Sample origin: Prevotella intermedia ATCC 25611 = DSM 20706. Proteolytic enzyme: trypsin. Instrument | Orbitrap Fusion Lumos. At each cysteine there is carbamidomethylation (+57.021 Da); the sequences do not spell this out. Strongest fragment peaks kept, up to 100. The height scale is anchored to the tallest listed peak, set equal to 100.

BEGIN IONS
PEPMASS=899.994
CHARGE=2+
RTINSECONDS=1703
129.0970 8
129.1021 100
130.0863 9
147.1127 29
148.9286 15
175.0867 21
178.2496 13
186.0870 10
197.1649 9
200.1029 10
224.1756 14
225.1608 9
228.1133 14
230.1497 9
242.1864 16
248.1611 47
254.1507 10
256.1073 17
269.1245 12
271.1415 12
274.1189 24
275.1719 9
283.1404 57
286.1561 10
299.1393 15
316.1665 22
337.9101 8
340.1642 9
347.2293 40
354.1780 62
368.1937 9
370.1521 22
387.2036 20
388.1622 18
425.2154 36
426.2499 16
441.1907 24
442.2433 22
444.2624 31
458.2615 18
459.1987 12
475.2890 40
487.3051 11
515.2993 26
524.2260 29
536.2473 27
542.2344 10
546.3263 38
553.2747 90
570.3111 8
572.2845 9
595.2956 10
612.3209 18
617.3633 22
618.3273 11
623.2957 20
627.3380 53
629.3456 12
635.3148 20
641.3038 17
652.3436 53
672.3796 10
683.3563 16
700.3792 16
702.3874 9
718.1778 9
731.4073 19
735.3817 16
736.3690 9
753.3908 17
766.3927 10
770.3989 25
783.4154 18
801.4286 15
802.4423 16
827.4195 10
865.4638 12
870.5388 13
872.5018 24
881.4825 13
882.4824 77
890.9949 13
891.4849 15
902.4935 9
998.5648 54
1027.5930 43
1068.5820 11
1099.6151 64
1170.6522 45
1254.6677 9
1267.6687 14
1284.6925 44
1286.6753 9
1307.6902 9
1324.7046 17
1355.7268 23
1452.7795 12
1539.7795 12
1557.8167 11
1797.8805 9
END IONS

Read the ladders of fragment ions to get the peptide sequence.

Neutral mass 1797.973 Da (precursor m/z 899.994, 2+).

For the y series, read from the C-terminus and start from water plus a proton (19.018):
y1 147.1127: +128.0949 = K
y2 248.1611: +101.0484 = T
y3 347.2293: +99.0682 = V
y4 475.2890: +128.0597 = Q
y5 546.3263: +71.0373 = A
y6 617.3633: +71.0370 = A
y7 731.4073: +114.0440 = N
y8 802.4423: +71.0350 = A
y10 998.5648: +196.1225 = possibly P + V
y11 1099.6151: +101.0503 = T
y12 1170.6522: +71.0371 = A
y13 1284.6925: +114.0403 = N
y14 1355.7268: +71.0343 = A
y ion 1557.8167: +202.0899 = possibly A + M, or T + T
MH+ - last y ion: 241.16 = possibly K + L/I

b series read N-terminus first; origin at a proton (1.007):
b2 242.1864: +241.1791 = possibly K + L/I
b ion 444.2624: +202.0760 = possibly A + M, or D + S, or T + T
b ion 515.2993: +71.0369 = A
b ion 629.3456: +114.0463 = N
b ion 700.3792: +71.0336 = A
b ion 801.4286: +101.0494 = T
b ion 1068.5820: +267.1534 = an unread stretch
b ion 1324.7046: +256.1226 = tentatively Q + Q

What the steps support is <241.1791><202.0760>ANAT<196.1225>ANAAQVTK; they leave the rest open.

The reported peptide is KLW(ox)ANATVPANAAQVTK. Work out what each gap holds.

The gap of 241.1791 is KL, calculated 241.179.
The gap of 202.0760 is W(ox), calculated 202.074.
The gap of 196.1225 is VP, calculated 196.121.
Its calculated mass is 1797.974 Da, and the precursor gives 1797.973.

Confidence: 90%
Assigned peaks: 129.10 -> y1-H2O; 553.27 -> int. PANAAQ; 882.48 -> b8-H2O; 1099.62 -> y11; 354.18 -> int. PANA; 283.14 -> int. PAN; 998.56 -> y10; 627.34 -> b12++; 248.16 -> y2; 1170.65 -> y12; 1284.69 -> y13; 347.23 -> y3; 475.29 -> y4; 546.33 -> y5; 425.22 -> int. PANAA; 444.26 -> b3; 147.11 -> y1; 515.30 -> b4; 770.40 -> y15-H2O++; 274.12 -> int. W(ox)A; 1355.73 -> y14; 442.24 -> b8-NH3++; 617.36 -> y6; 316.17 -> int. LW(ox); 387.20 -> int. LW(ox)A; 731.41 -> y7; 783.42 -> b7-H2O; 388.16 -> int. W(ox)AN; 458.26 -> y4-NH3; 612.32 -> b5-NH3; 1324.70 -> b13; 802.44 -> y8; 426.25 -> b3-H2O; 683.36 -> b6-NH3; 700.38 -> b6; 242.19 -> b2; 801.43 -> b7; 891.48 -> precursor-NH3++; 224.18 -> b2-H2O; 1267.67 -> y13-NH3; 881.48 -> y9-H2O; 890.99 -> precursor-H2O++; 271.14 -> int. AAQ; 459.20 -> int. W(ox)ANA; 629.35 -> b5; 618.33 -> b12-H2O++; 487.31 -> a4; 1068.58 -> b10; 1557.82 -> y15; 200.10 -> int. AQ; 186.09 -> int. AN; 230.15 -> y2-H2O; 130.09 -> y1-NH3; 225.16 -> b2-NH3